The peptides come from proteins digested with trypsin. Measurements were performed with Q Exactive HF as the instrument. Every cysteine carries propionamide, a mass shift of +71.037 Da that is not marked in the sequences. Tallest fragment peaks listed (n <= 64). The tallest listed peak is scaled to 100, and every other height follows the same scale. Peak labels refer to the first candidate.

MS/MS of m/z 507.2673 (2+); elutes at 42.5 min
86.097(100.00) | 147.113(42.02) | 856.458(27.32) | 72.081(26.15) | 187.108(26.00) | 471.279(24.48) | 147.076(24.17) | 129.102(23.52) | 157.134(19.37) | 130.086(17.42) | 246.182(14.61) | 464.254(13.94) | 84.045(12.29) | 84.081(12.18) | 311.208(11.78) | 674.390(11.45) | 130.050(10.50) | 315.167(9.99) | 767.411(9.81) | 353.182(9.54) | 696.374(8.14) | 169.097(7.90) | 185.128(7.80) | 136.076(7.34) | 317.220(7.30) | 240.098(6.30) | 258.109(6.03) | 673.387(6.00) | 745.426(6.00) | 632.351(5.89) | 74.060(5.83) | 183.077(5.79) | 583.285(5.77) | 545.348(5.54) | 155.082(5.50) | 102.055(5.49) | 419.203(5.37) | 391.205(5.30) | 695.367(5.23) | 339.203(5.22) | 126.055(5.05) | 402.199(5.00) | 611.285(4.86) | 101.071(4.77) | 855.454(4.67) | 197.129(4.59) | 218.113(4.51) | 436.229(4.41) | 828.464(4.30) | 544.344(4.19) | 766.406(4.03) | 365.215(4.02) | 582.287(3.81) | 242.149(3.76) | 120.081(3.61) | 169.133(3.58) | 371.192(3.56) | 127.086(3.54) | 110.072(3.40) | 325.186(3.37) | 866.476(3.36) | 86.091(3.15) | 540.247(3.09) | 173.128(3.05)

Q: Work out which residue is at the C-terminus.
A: Glutamine (Q)

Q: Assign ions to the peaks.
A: y(1) +Q = 147.076, y(2) +A = 218.113, y(3) +P = 315.167, y(4) +S = 402.199, b(2) +EQ = 258.109, b(3) +L = 371.192, y(1)-NH3 = 130.050, y(8)-H2O = 866.476, b(2)-H2O = 240.098, b(3)-H2O = 353.182, a(1) = 102.055, immonium E-H2O = 84.045, immonium L/I = 86.097, immonium Q = 101.071

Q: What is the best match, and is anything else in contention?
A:
* EQLLQSPAQ	very strong